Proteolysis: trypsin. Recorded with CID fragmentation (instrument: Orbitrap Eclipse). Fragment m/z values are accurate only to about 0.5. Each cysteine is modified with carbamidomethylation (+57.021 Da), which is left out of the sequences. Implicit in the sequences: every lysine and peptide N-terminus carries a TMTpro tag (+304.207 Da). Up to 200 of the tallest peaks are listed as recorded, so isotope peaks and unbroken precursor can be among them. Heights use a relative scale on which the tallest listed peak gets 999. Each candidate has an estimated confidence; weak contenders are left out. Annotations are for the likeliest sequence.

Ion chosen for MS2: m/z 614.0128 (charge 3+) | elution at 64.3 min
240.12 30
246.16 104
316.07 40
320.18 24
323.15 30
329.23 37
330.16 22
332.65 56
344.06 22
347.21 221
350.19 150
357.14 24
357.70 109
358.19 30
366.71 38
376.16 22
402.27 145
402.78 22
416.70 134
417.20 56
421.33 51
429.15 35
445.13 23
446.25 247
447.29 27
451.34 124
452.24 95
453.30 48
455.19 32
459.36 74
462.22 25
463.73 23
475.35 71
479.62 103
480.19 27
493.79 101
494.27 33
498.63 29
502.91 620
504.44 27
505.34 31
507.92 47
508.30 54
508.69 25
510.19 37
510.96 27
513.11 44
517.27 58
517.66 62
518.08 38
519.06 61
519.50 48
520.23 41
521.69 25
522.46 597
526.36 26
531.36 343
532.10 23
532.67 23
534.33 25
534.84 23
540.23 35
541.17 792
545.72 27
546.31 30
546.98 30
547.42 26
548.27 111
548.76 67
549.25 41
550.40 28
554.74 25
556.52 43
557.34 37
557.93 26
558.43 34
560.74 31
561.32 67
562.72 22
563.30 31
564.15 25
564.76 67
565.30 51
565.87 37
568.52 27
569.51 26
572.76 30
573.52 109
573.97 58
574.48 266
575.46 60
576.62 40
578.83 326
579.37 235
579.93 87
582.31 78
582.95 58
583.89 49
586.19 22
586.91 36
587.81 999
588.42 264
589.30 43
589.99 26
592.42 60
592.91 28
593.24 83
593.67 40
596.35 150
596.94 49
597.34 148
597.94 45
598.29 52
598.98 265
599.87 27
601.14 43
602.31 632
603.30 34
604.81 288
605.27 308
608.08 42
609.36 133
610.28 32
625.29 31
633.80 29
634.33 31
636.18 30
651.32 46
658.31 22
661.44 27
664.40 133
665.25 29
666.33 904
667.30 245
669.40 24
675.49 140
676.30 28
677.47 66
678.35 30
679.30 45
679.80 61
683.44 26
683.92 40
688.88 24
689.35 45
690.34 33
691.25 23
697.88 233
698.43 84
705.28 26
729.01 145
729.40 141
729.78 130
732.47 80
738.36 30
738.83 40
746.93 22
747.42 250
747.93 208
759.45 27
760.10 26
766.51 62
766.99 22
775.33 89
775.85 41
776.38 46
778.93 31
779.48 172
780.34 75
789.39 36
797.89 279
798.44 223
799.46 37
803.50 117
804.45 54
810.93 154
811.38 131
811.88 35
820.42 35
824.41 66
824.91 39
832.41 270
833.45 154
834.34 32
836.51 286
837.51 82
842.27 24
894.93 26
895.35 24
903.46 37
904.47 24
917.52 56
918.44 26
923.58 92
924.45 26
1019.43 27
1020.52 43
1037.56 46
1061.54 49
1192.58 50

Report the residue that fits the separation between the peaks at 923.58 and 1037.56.
gap=113.98; residue=asparagine (N); residue mass=114.04

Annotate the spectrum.
  246.16 y2 +AR
  347.21 y3 +T
  446.25 y4 +V
  609.36 y5 +Y
  666.33 y6 +G
  779.48 y7 +I
  836.51 y8 +G
  923.58 y9 +S
  1037.56 y10 +N
  475.35 b2 +AV
  675.49 b4 +VT
  732.47 b5 +G
  803.50 b6 +A
  917.52 b7 +N
  502.91 b8^2 +S
  531.36 b9^2 +G
  587.81 b10^2 +I
  697.88 b12^2 +GY
  747.42 b13^2 +V
  797.89 b14^2 +T
  493.79 b8-H2O^2
  522.46 b9-H2O^2
  578.83 b10-H2O^2
  574.48 b3 or y12-H2O^2
  610.28 y5 iso1
  667.30 y6 iso1
  676.30 b4 iso1
  780.34 y7 iso1
  804.45 b6 iso1
  837.51 y8 iso1
  918.44 b7 iso1
  924.45 y9 iso1

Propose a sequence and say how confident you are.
{"AVVTGANSGIGYVTAR": "firm"}

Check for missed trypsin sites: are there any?
None.

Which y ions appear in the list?
y2, y3, y4, y5, y6, y7, y8, y9 and y10.

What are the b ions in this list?
b2, b4, b5, b6, b7, b8, b9, b10, b12, b13 and b14.

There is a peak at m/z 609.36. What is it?
That's y5 at m/z 609.36, in other words the last 5 residues (YVTAR), charge 1+.